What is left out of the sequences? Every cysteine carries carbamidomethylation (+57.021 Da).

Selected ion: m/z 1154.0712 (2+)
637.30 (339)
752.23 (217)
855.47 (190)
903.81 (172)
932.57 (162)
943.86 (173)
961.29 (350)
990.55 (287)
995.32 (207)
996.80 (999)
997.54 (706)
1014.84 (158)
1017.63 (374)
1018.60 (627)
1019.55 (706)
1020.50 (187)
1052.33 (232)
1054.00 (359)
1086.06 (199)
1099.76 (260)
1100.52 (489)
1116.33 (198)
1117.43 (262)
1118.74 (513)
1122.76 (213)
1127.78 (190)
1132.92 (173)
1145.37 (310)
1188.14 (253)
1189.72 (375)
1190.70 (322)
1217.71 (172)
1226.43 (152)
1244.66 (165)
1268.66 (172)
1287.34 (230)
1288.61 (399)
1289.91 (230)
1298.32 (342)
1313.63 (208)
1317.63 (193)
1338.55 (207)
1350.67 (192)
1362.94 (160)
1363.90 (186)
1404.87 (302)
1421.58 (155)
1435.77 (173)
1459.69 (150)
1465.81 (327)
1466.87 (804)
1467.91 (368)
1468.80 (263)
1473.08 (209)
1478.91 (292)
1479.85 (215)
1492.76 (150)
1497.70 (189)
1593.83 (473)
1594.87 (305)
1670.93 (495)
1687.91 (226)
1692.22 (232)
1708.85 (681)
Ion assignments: 637.30: y5; 752.23: y6; 1122.76: y9; 1350.67: y11; 1478.91: y12; 1593.83: y13; 1708.85: y14; 961.29: y16^2; 1018.60: y17^2; 1054.00: y18^2; 1313.63: b12; 1670.93: b15; 1017.63: b18^2; 1217.71: y10-H2O; 1145.37: precursor-H2O^2; 1479.85: y12 13C; 1594.87: y13 13C
Candidate sequences:
1) TVADVLN(deam)DKDIQEIDYEAVR [95%]
Modifications: deamidation on N7
Error: +0.0 ppm
Explained intensity: 30%
Backbone bonds with an ion: 12 of 19
Neutral mass: 2306.128 Da

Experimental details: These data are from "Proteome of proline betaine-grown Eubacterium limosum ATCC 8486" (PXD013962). Sample species: Eubacterium limosum. Sample conditions: strain: ATCC 8486; material: cells; medium: defined medium with 50 mM proline betaine; treatment: growth substrate proline betaine. Protease: trypsin. Instrument used: Orbitrap Fusion. MS2 resolution: low (0.5 m/z tolerance).